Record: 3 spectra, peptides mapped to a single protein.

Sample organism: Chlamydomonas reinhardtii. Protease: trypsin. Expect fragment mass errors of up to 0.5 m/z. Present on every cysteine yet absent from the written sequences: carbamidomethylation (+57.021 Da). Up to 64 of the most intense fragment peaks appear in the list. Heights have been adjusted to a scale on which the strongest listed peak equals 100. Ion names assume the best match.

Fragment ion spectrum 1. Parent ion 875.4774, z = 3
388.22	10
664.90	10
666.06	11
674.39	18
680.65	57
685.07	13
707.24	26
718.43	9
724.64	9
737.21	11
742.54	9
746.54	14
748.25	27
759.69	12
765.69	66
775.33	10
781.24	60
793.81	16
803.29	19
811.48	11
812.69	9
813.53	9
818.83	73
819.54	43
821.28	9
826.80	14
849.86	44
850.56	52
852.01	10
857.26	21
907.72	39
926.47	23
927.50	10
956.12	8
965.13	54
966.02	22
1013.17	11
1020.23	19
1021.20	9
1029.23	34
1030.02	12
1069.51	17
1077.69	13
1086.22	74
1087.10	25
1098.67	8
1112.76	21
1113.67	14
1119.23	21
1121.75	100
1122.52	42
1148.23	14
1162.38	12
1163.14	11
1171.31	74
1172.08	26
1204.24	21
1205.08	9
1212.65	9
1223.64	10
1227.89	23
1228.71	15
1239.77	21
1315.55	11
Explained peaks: y4 388.22 | y12 1212.65 | y13^2 685.07 | y17^2 849.86 | y18^2 907.72 | y19^2 965.13 | y20^2 1029.23 | y21^2 1086.22 | y21^3 724.64 | y22^2 1121.75 | y22^3 748.25 | y23^2 1171.31 | y23^3 781.24 | y24^2 1227.89 | y24^3 818.83 | y25^3 852.01 | b8 811.48 | b9 926.47 | b14^2 707.24 | b21^2 1069.51 | b22^2 1119.23 | b23^3 765.69 | b24^2 1204.24 | b25^2 1239.77 | y11-NH3 1098.67 | b15-H2O^2 or b22^3 746.54 | b20^2 or y20-H2O^2 1020.23 | b9 M+1 927.50
Candidate: AVIVANKDDGSSVRPYGHATVVGLAK
How sure: 99%

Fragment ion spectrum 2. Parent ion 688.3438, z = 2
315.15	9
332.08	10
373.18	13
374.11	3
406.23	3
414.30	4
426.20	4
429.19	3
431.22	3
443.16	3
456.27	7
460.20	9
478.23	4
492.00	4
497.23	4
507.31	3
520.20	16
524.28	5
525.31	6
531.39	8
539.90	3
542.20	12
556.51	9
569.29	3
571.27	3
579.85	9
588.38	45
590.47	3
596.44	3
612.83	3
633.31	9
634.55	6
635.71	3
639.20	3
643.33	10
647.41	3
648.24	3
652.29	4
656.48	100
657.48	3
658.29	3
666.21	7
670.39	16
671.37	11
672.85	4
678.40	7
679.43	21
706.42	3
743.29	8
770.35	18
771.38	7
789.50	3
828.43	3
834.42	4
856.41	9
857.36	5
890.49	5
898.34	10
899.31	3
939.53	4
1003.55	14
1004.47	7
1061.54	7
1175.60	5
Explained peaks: y3 373.18 | y4 520.20 | y5 633.31 | y6 770.35 | y7 898.34 | y8 1061.54 | y8^2 531.39 | y9 1175.60 | y9^2 588.38 | b3 315.15 | b4 478.23 | b6 743.29 | b7 856.41 | b8 1003.55 | b4-H2O 460.20 | a7 828.43 | parent-H2O^2 679.43 | y3 M+1 374.11 | y6 M+1 771.38 | b7 M+1 857.36 | y7 M+1 899.31 | b8 M+1 1004.47
Candidate: TVNYQHIM(ox)PTR
How sure: 99%

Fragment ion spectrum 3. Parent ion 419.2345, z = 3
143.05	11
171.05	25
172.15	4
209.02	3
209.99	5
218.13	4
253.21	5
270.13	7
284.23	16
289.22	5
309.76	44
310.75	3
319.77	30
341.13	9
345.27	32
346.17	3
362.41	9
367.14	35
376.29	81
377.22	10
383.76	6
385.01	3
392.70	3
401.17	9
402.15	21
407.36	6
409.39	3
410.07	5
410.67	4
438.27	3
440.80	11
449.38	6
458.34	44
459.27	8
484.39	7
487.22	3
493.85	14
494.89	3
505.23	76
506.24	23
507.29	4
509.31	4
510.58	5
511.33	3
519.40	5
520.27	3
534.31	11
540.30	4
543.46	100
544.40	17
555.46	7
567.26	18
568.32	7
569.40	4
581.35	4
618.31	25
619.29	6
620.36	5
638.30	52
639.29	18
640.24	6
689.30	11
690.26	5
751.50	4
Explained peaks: y2 218.13 | y3 289.22 | y5 505.23 | y6 618.31 | y6^2 309.76 | y7 689.30 | y7^2 345.27 | y9^2 458.34 | y10^2 493.85 | y11^2 543.46 | b2 171.05 | b3 270.13 | b4 341.13 | b5 438.27 | b6 567.26 | b6^2 284.23 | b7 638.30 | b7^2 319.77 | b8 751.50 | b9^2 440.80 | y5-H2O 487.22 | y11-H2O^2 534.31 | b8-H2O^2 367.14 | a2 143.05 | b8^2 or y4 376.29 | y8-NH3^2 or y8-H2O^2 401.17 | y5 M+1 506.24 | b6 M+1 568.32 | y6 M+1 619.29 | b7 M+1 639.29 | y7 M+1 690.26
Candidate: AVVAPEAIESAAK
How sure: 99%

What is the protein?
60S ribosomal protein L27 (CHLRE_17g701650v5, A8IQC1).

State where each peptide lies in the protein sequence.
AVIVANKDDGSSVRPYGHATVVGLAK (23-48), TVNYQHIMPTR (74-84), AVVAPEAIESAAK (93-105).

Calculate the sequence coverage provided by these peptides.
They cover 37% of the protein, 50 of its 135 residues.